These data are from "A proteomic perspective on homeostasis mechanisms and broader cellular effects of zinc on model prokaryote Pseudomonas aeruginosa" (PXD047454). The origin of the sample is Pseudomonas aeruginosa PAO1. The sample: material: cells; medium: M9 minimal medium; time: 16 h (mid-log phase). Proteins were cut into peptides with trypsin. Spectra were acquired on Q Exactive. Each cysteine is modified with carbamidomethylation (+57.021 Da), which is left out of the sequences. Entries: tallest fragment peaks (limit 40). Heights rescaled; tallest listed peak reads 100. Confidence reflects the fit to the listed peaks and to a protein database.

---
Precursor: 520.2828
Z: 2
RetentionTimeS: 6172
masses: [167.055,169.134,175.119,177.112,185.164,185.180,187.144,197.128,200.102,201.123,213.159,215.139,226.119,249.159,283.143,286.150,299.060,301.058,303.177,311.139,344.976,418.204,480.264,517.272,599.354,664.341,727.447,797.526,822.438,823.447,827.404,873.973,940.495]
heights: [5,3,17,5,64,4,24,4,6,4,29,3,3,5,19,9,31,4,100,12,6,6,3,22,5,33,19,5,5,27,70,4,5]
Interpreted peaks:
175.119  y1
303.177  y2
418.204  y3
517.272  y4
664.341  y5
827.404  y6
940.495  y7
213.159  b2
286.150  y2-17
185.164  a2
283.143  int(YF-28)
311.139  int(YF)
Match: VLYFVDQR (prob. 99%)
Chemical formula: C49H74N12O13
Error: +1.2 ppm
Matched intensity: 69%
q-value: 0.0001
Taxon: Pseudomonas aeruginosa
Precursor neutral mass: 1038.551 Da
Residues the ladder does not order: none